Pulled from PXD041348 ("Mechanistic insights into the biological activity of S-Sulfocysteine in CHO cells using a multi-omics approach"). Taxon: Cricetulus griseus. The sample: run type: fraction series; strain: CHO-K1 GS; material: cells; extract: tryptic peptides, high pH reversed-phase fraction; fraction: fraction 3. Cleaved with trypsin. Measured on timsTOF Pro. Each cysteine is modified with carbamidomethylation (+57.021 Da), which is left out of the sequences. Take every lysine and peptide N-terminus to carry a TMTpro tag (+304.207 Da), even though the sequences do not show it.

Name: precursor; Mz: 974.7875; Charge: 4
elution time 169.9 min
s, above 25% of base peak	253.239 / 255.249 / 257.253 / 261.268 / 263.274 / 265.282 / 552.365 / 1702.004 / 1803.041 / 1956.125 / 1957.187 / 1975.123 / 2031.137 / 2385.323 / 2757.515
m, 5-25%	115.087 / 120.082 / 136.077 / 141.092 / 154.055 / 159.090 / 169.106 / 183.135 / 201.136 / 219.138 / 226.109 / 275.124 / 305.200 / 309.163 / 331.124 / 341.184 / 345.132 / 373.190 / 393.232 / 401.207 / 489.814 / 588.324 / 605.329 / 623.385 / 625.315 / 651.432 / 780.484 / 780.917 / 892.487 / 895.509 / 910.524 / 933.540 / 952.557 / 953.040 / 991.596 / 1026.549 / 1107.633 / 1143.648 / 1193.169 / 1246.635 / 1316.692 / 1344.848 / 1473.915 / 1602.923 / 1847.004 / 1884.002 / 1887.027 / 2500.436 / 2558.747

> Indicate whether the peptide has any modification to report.
No, none to report.

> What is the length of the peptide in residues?
28 residues.

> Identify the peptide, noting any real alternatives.
GSPKPAVVEEVTTAGPQQIQMLMDEVTK, high

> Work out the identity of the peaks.
b_12+ (1803.041), b_18+ (2385.323), b_14+ (1975.123), b_11+ (1702.004), b_21+ (2757.515), y_2+ (552.365), b_10+ (1602.923), b_13++ (952.557), y_6+ (1026.549), b_8+ (1344.848), b_9+ (1473.915), y_5+ (895.509), y_4+ (780.484), b_7++ (623.385), internal PAVVEE (625.315), internal IQM (373.190), y_3+ (651.432), b_4++ (489.814), y_13-H2O+ (1847.004), b_18++ (1193.169)

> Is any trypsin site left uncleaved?
No site was missed.

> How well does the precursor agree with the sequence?
The deviation from the calculated m/z of 974.7887 is -1.2 ppm.